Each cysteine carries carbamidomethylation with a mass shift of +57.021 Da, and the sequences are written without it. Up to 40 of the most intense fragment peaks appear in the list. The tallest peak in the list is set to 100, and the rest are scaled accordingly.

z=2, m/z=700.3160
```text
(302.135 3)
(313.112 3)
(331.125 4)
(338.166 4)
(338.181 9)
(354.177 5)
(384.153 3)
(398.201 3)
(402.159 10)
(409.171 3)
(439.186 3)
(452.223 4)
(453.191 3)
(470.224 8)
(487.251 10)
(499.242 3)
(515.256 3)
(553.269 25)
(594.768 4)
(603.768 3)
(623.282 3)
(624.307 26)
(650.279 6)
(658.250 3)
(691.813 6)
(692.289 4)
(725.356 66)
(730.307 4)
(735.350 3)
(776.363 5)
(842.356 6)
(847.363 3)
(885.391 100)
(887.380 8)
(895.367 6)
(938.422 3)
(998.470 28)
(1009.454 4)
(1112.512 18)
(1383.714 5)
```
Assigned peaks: 338.181 -> y2, 452.223 -> y3, 553.269 -> y4, 624.307 -> y5, 725.356 -> y6, 885.391 -> y7, 998.470 -> y8, 1112.512 -> y9, 402.159 -> b4, 847.363 -> b8, 354.177 -> y6-H2O(2+), 384.153 -> b4-H2O, 658.250 -> b6-NH3, 313.112 -> internal SEN-H2O, 331.125 -> internal SEN
Best hit: ASENLCTATNYR
Reliability: 99%
Mass error: -1.7 ppm; Explained intensity: 73%; Bond coverage: 8 of 11; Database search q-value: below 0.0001; Neutral mass: 1398.617 Da

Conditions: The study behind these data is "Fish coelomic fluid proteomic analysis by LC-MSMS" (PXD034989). Digestion: trypsin. Recorded on timsTOF Pro.